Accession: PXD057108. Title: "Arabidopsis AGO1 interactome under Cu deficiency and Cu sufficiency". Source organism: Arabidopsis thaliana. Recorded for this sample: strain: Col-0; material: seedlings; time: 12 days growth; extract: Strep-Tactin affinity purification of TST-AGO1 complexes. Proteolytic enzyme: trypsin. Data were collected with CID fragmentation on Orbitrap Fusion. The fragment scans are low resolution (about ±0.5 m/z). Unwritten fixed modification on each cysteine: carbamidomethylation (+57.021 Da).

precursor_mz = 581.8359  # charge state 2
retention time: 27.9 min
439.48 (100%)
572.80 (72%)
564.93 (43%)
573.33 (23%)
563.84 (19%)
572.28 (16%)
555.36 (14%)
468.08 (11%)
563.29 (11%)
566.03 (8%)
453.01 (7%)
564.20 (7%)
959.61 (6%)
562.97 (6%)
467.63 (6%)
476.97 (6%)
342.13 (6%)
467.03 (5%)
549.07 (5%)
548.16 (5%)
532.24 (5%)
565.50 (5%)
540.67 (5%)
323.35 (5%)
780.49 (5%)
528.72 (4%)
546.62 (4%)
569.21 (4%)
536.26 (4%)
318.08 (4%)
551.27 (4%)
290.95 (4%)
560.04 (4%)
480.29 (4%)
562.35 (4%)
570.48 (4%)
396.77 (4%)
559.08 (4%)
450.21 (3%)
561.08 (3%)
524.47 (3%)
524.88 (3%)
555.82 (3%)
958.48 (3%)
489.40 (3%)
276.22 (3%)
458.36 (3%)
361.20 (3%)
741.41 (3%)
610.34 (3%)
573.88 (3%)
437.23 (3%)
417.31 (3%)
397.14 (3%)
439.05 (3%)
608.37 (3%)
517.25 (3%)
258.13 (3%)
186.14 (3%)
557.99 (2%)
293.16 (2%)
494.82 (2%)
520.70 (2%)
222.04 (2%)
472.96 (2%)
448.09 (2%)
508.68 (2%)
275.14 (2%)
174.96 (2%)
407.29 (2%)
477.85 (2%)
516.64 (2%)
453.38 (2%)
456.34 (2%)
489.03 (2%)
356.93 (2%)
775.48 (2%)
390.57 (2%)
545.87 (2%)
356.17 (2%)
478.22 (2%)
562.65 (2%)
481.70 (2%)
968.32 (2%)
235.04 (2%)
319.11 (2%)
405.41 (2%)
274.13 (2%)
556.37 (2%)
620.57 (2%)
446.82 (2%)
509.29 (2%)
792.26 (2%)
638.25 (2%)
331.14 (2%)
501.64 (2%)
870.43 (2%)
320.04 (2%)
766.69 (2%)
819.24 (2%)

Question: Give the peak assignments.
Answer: 361.20 -> y3 +VSR, 458.36 -> y4 +P, 555.36 -> y5 +P, 780.49 -> y7 +PK, 439.48 -> y8^2 +P, 480.29 -> b5, 608.37 -> b6 +K, 258.13 -> a3, 572.80 -> precursor-H2O^2

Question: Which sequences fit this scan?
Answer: VGEPPKPPVSR (strong)

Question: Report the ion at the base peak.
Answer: mz=439.48; ion=y8^2; description=the last 8 residues (PPKPPVSR), charge 2+

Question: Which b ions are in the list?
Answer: b5 and b6.

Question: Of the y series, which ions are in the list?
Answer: y3, y4, y5, y7 and y8.

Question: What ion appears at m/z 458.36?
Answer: m/z 458.36 is y4: the last 4 residues (PVSR), charge 1+.